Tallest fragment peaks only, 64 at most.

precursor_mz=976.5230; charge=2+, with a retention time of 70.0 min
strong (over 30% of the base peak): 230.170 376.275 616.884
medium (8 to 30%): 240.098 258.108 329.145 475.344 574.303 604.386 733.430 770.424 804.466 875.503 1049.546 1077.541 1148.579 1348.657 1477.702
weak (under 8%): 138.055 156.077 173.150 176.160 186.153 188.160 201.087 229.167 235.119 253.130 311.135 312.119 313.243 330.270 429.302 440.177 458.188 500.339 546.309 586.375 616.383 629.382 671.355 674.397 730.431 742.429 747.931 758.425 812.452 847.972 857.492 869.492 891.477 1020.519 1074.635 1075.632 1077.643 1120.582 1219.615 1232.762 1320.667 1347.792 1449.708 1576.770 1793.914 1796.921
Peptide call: (ac)-SQAEFDK(tmt)AAEEVK(tmt)
Estimated confidence: 0.99
PTMs: acetylation on the N-terminus, a TMT 6/10/11-plex tag on K7 and a TMT 6/10/11-plex tag on K13
Calculated mass: 1951.0304 Da
Cleavages seen: 11 of 12
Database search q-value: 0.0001
Species: Mus musculus
Order not fixed by the main ion series: S1-Q2
Labelled peaks:
m/z 201.087: int. AE
m/z 230.170: intact tag
m/z 240.098: b2-H2O
m/z 258.108: b2
m/z 311.135: b3-H2O
m/z 312.119: b3-NH3
m/z 329.145: b3
m/z 376.275: y1
m/z 429.302: int. K(tmt)A
m/z 440.177: b4-H2O
m/z 458.188: b4
m/z 475.344: y2
m/z 500.339: int. K(tmt)AA
m/z 586.375: y3-H2O
m/z 604.386: y3
m/z 616.884: y7^2+
m/z 629.382: int. K(tmt)AAE
m/z 674.397: y8^2+
m/z 733.430: y4
m/z 747.931: y9^2+
m/z 804.466: y5
m/z 812.452: y10^2+
m/z 847.972: y11^2+
m/z 857.492: y6-H2O
m/z 875.503: y6
m/z 1049.546: a7
m/z 1077.541: b7
m/z 1120.582: a8
m/z 1148.579: b8
m/z 1219.615: b9
m/z 1232.762: y7
m/z 1320.667: a10
m/z 1347.792: y8
m/z 1348.657: b10
m/z 1449.708: a11
m/z 1477.702: b11
m/z 1576.770: b12

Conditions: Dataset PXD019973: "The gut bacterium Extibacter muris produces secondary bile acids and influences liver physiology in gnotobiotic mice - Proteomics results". This sample is of Mus musculus origin. Sample details: material: liver. Proteins were subjected to digestion with trypsin. Data were collected on Q Exactive HF.